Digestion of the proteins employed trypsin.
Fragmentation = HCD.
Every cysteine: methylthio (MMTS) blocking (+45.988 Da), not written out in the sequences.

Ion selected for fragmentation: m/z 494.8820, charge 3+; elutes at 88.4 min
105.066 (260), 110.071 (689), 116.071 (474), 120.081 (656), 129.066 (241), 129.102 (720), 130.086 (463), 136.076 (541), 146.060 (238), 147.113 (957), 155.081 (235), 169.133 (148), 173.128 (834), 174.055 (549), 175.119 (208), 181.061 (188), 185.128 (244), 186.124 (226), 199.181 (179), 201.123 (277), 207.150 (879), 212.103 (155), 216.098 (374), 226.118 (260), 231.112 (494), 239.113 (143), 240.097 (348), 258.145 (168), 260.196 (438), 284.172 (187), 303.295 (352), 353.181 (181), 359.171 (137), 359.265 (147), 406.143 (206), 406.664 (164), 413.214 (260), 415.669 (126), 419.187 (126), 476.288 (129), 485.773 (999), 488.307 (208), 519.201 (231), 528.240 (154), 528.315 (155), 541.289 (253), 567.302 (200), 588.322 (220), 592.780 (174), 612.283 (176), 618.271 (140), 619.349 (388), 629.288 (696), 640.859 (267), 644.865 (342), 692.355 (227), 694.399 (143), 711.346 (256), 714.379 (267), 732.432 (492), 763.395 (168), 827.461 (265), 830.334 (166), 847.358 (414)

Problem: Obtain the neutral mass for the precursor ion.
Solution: Multiplying (m/z − 1.00728) by 3 gives a neutral mass of 1481.624 Da.

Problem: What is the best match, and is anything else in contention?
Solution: QFM[+15.9949]NVW[+31.9898]TDHEK (probable, 90%)

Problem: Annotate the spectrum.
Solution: 147.113 -> y1+; 413.214 -> y3+; 528.240 -> y4+; 629.288 -> y5+; 847.358 -> y6+; 129.102 -> y1-H2O+; 130.086 -> y1-NH3+; 258.145 -> y2-H2O+; 830.334 -> y6-NH3+; 415.669 -> y6-NH3++; 359.171 -> b3-CH4SO+; 406.143 -> b3-NH3+; 519.201 -> b4-H2O+; 618.271 -> b5-H2O+; 110.071 -> H immonium; 120.081 -> F immonium